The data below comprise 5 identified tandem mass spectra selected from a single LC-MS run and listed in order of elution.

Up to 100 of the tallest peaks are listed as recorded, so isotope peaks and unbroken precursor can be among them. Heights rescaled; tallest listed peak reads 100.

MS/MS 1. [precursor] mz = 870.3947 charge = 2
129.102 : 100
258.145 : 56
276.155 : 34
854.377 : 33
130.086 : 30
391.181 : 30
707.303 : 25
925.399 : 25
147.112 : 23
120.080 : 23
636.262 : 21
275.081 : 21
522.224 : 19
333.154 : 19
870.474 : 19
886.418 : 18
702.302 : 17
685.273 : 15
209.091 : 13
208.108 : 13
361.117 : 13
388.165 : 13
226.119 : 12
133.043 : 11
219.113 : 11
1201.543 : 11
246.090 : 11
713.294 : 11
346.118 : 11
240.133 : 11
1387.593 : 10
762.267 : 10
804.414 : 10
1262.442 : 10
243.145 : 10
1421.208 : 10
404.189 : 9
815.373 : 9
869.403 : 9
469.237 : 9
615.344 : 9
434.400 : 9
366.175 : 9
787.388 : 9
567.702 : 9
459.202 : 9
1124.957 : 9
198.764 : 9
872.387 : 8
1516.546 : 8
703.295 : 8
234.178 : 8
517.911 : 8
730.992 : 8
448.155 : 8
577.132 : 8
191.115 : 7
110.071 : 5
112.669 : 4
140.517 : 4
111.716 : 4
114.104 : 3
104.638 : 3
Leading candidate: KNGQC[Carbamidomethyl]NIAFANMDEK, near certain
Mods: carbamidomethylation on C5
Explained intensity: 70%
Bonds covered: 10 of 14
Observed mass: 1738.775 Da
Interpreted peaks: 147.112 y1, 276.155 y2, 391.181 y3, 522.224 y4, 636.262 y5, 707.303 y6, 854.377 y7, 925.399 y8, 243.145 b2, 702.302 b6, 815.373 b7, 886.418 b8, 129.102 y1-H2O, 130.086 y1-NH3, 258.145 y2-H2O, 226.119 b2-NH3, 685.273 b6-NH3, 1201.543 b11-NH3, 787.388 a7, 219.113 int(AF), 246.090 int(NM), 275.081 int(C[Carbamidomethyl]N), 333.154 int(FAN), 346.118 int(GQC[Carbamidomethyl]), 361.117 int(NMD), 388.165 int(C[Carbamidomethyl]NI), 404.189 int(AFAN), 459.202 int(C[Carbamidomethyl]NIA), 120.080 imm F, 133.043 imm C(cam)

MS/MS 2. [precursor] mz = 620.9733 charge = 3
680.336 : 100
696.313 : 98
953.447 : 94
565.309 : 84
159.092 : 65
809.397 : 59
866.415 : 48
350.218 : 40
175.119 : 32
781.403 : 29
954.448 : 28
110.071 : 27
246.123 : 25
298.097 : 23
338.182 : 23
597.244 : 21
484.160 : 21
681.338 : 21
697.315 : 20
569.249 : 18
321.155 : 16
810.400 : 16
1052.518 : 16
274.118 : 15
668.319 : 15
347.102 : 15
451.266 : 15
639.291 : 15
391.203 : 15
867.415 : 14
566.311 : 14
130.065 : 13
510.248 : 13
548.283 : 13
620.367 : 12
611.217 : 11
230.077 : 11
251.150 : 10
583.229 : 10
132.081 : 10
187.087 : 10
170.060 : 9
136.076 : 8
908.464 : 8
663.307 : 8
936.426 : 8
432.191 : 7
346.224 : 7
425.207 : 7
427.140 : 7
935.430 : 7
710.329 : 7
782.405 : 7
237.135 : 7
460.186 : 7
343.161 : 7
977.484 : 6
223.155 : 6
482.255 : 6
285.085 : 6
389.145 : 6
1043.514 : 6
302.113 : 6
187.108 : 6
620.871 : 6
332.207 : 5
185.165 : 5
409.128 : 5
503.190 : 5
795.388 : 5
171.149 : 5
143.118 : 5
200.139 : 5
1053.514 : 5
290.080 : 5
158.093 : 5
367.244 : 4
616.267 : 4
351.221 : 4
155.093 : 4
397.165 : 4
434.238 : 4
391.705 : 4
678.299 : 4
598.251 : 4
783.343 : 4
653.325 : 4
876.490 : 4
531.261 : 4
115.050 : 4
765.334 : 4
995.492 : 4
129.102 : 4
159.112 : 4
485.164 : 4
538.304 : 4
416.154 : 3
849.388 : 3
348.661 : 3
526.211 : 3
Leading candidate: IVHC[Carbamidomethyl]EGIVSWDNLYR, near certain
Mods: carbamidomethylation on C4
Explained intensity: 82%
Bonds covered: 12 of 14
Observed mass: 1859.898 Da
Interpreted peaks: 175.119 y1, 338.182 y2, 451.266 y3, 565.309 y4, 680.336 y5, 866.415 y6, 953.447 y7, 1052.518 y8, 350.218 b3, 510.248 b4, 639.291 b5, 696.313 b6, 348.661 b6²⁺, 809.397 b7, 908.464 b8, 995.492 b9, 158.093 y1-NH3, 321.155 y2-NH3, 434.238 y3-NH3, 548.283 y4-NH3, 663.307 y5-NH3, 849.388 y6-NH3, 935.430 y7-H2O, 936.426 y7-NH3, 332.207 b3-H2O, 678.299 b6-H2O, 977.484 b9-H2O, 185.165 a2, 482.255 a4, 668.319 a6, 781.403 a7, 159.112 int(VS-CO), 187.108 int(VS), 230.077 int(DN), 237.135 int(VH), 246.123 int(SW-CO), 274.118 int(SW), 290.080 int(C[Carbamidomethyl]E), 298.097 int(HC[Carbamidomethyl]), 302.113 int(WD), 343.161 int(DNL), 347.102 int(C[Carbamidomethyl]EG), 389.145 int(SWD), 397.165 int(VHC[Carbamidomethyl]), 409.128 int(HC[Carbamidomethyl]E-H2O), 416.154 int(WDN), 427.140 int(HC[Carbamidomethyl]E), 460.186 int(C[Carbamidomethyl]EGI), 484.160 int(HC[Carbamidomethyl]EG), 503.190 int(SWDN), 526.211 int(VHC[Carbamidomethyl]E), 110.071 imm H, 136.076 imm Y, 159.092 imm W, 351.221 b3+i, 485.164 int(HC[Carbamidomethyl]EG)+i, 566.311 y4+i, 681.338 y5+i, 697.315 b6+i, 782.405 a7+i, 810.400 b7+i, 867.415 y6+i, 954.448 y7+i, 1053.514 y8+i

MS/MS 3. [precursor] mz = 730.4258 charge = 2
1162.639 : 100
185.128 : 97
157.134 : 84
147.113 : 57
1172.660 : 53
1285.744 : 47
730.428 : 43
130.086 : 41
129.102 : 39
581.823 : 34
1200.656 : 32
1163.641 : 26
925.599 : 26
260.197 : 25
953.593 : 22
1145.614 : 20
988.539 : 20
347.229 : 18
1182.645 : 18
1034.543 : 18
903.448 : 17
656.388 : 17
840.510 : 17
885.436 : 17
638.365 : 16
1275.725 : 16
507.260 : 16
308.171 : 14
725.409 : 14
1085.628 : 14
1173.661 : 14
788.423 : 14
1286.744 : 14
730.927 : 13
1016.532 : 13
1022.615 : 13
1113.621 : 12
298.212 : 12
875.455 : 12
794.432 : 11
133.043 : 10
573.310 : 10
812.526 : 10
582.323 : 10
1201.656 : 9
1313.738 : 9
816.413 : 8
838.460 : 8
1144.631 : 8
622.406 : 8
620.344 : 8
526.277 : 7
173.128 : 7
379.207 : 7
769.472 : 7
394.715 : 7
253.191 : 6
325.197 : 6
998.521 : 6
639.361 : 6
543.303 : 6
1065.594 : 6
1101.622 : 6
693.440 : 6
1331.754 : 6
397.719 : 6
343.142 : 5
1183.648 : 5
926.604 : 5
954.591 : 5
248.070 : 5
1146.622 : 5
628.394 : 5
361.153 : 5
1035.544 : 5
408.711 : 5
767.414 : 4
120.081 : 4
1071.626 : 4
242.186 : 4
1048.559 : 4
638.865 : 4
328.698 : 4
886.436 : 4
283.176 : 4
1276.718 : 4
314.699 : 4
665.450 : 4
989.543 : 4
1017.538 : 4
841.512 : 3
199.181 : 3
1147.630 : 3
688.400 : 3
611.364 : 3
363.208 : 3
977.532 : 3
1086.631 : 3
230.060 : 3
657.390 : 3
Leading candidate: ALLPARAFLC[Carbamidomethyl]SLK, near certain
Mods: carbamidomethylation on C10
Explained intensity: 78%
Bonds covered: 10 of 12
Observed mass: 1458.837 Da
Interpreted peaks: 147.113 y1, 260.197 y2, 347.229 y3, 507.260 y4, 620.344 y5, 767.414 y6, 1065.594 y9, 1162.639 y10, 581.823 y10²⁺, 1275.725 y11, 638.365 y11²⁺, 185.128 b2, 298.212 b3, 622.406 b6, 693.440 b7, 840.510 b8, 953.593 b9, 1113.621 b10, 1200.656 b11, 1313.738 b12, 129.102 y1-H2O, 130.086 y1-NH3, 242.186 y2-H2O, 977.532 y8-NH3, 1048.559 y9-NH3, 1144.631 y10-H2O, 1145.614 y10-NH3, 573.310 y10-NH3²⁺, 1182.645 b11-H2O, 157.134 a2, 665.450 a7, 925.599 a9, 1085.628 a10, 1172.660 a11, 1285.744 a12, 730.428 precursor²⁺, 230.060 int(C[Carbamidomethyl]S-H2O), 248.070 int(C[Carbamidomethyl]S), 325.197 int(PAR), 343.142 int(LC[Carbamidomethyl]S-H2O), 361.153 int(LC[Carbamidomethyl]S), 543.303 int(PARAF), 656.388 int(PARAFL), 120.081 imm F, 133.043 imm C(cam), 582.323 y10²⁺+i, 638.865 y11²⁺+i, 639.361 y11²⁺+2i, 657.390 int(PARAFL)+i, 730.927 precursor²⁺+i, 841.512 b8+i, 926.604 a9+i, 954.591 b9+i, 1086.631 a10+i, 1146.622 y10-NH3+i, 1147.630 y10-NH3+2i, 1163.641 y10+i, 1173.661 a11+i, 1183.648 b11-H2O+i, 1201.656 b11+i, 1276.718 y11+i, 1286.744 a12+i

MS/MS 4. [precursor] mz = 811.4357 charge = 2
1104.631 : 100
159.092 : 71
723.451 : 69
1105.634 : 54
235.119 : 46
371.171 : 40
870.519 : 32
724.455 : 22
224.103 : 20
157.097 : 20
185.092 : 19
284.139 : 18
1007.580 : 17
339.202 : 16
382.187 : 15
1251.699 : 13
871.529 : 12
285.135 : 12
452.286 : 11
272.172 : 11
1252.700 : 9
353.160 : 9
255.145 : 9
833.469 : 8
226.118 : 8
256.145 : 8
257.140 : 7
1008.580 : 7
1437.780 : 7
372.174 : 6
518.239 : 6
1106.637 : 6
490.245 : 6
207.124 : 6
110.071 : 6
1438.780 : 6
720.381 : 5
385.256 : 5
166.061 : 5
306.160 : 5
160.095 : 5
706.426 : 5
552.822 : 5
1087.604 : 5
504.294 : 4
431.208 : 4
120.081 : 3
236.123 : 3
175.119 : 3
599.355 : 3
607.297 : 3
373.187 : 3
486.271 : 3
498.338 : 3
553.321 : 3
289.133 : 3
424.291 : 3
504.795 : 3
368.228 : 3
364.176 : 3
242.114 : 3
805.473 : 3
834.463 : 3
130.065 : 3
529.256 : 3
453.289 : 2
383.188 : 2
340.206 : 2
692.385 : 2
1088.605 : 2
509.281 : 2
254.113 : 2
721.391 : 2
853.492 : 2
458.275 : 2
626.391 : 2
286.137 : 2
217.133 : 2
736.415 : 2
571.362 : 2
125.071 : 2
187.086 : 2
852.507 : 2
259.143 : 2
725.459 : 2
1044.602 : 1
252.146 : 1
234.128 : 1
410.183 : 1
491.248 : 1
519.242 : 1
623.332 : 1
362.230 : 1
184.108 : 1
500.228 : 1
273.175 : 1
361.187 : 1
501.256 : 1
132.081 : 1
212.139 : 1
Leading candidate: SPWFPHFPQILPR, near certain
Mods: none
Explained intensity: 89%
Bonds covered: 10 of 12
Observed mass: 1620.857 Da
Interpreted peaks: 175.119 y1, 272.172 y2, 385.256 y3, 498.338 y4, 723.451 y6, 362.230 y6²⁺, 870.519 y7, 1007.580 y8, 504.294 y8²⁺, 1104.631 y9, 552.822 y9²⁺, 1251.699 y10, 1437.780 y11, 185.092 b2, 371.171 b3, 518.239 b4, 255.145 y2-NH3, 368.228 y3-NH3, 706.426 y6-NH3, 853.492 y7-NH3, 1087.604 y9-NH3, 353.160 b3-H2O, 500.228 b4-H2O, 157.097 a2, 490.245 a4, 207.124 int(PH-CO), 226.118 int(PQ), 235.119 int(PH), 256.145 int(PW-CO), 257.140 int(HF-CO), 284.139 int(PW), 285.135 int(HF), 339.202 int(PQI), 373.187 int(FPQ), 382.187 int(FPH), 431.208 int(PWF), 452.286 int(PQIL), 486.271 int(FPQI), 529.256 int(FPHF), 607.297 int(PHFPQ), 720.381 int(PHFPQI), 110.071 imm H, 120.081 imm F, 159.092 imm W, 160.095 imm W+i, 236.123 int(PH)+i, 273.175 y2+i, 286.137 int(HF)+i, 340.206 int(PQI)+i, 372.174 b3+i, 383.188 int(FPH)+i, 453.289 int(PQIL)+i, 491.248 a4+i, 504.795 y8²⁺+i, 519.242 b4+i, 553.321 y9²⁺+i, 724.455 y6+i, 725.459 y6+2i, 871.529 y7+i, 1008.580 y8+i, 1088.605 y9-NH3+i, 1105.634 y9+i, 1106.637 y9+2i, 1252.700 y10+i, 1438.780 y11+i

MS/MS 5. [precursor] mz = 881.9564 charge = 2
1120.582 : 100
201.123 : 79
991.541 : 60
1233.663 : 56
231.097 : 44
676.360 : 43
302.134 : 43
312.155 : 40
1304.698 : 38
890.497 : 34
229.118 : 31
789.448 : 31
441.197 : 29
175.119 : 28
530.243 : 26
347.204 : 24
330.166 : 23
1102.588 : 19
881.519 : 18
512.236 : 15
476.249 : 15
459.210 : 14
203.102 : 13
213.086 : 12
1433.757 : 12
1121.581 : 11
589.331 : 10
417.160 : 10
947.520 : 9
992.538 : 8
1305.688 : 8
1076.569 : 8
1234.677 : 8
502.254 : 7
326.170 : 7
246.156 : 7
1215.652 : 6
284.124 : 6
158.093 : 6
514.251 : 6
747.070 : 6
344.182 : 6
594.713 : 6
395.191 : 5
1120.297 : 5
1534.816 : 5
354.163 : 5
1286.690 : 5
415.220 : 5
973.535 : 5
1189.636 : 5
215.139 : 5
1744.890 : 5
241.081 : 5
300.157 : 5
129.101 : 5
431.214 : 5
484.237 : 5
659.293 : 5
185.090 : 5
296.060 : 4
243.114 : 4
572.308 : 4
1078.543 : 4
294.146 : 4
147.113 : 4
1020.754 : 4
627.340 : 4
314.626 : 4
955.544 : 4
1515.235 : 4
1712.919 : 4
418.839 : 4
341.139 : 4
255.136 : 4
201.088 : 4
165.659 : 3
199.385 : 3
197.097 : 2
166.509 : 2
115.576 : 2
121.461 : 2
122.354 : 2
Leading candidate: DITEAIETTISLETAR, near certain
Mods: none
Explained intensity: 83%
Bonds covered: 14 of 15
Observed mass: 1761.898 Da
Interpreted peaks: 175.119 y1, 246.156 y2, 347.204 y3, 476.249 y4, 589.331 y5, 676.360 y6, 789.448 y7, 890.497 y8, 991.541 y9, 1120.582 y10, 1233.663 y11, 1304.698 y12, 1433.757 y13, 1534.816 y14, 229.118 b2, 330.166 b3, 459.210 b4, 530.243 b5, 158.093 y1-NH3, 572.308 y5-NH3, 973.535 y9-H2O, 1102.588 y10-H2O, 1215.652 y11-H2O, 1286.690 y12-H2O, 312.155 b3-H2O, 441.197 b4-H2O, 512.236 b5-H2O, 201.123 a2, 431.214 a4, 502.254 a5, 185.090 int(TT-H2O), 201.088 int(EA), 203.102 int(TT), 213.086 int(TE-H2O), 215.139 int(IT), 231.097 int(TE), 284.124 int(TEA-H2O), 302.134 int(TEA), 326.170 int(ITE-H2O), 344.182 int(ITE), 415.220 int(ITEA), 992.538 y9+i, 1121.581 y10+i, 1234.677 y11+i

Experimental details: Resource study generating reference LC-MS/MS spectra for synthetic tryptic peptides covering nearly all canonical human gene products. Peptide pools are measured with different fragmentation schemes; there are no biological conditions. The sample: run type: standard. Fragmentation method: HCD. Sample: chemically synthesised peptides.